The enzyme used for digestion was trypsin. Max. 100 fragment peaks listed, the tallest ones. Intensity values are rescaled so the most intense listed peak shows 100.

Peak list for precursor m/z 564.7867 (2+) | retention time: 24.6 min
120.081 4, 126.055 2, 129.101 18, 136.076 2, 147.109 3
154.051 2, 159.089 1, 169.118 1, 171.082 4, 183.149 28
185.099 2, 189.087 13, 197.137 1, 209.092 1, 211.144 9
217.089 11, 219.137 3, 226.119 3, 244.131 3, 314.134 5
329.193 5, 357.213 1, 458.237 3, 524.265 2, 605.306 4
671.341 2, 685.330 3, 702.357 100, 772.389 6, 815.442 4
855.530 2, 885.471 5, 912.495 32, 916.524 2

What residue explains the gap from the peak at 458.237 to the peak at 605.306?
The gap equals 147.069 and corresponds to phenylalanine (F), which has a residue mass of 147.068.

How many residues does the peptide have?
Peptide length = 10 residues.

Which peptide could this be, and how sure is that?
SEPIPFEGPR
Probability: 99%

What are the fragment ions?
| m/z | ion |
|---|---|
| 329.193 | y3 |
| 458.237 | y4 |
| 605.306 | y5 |
| 702.357 | y6 |
| 815.442 | y7 |
| 912.495 | y8 |
| 314.134 | b3 |
| 671.341 | b6 |
| 685.330 | y6-NH3 |
| 189.087 | a2 |
| 183.149 | internal PI-CO |
| 211.144 | internal PI |
| 120.081 | F immonium |

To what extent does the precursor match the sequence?
That is an error of -2.0 ppm, since the calculated m/z is 564.7878.

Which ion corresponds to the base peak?
m/z: 702.357 | Ion: y6 | Description: the last 6 residues (PFEGPR), charge 1+

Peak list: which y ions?
y3, y4, y5, y6, y7 and y8.

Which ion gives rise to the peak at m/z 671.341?
The ion observed at m/z 671.341 is b6. It represents the first 6 residues (SEPIPF), charge 1+.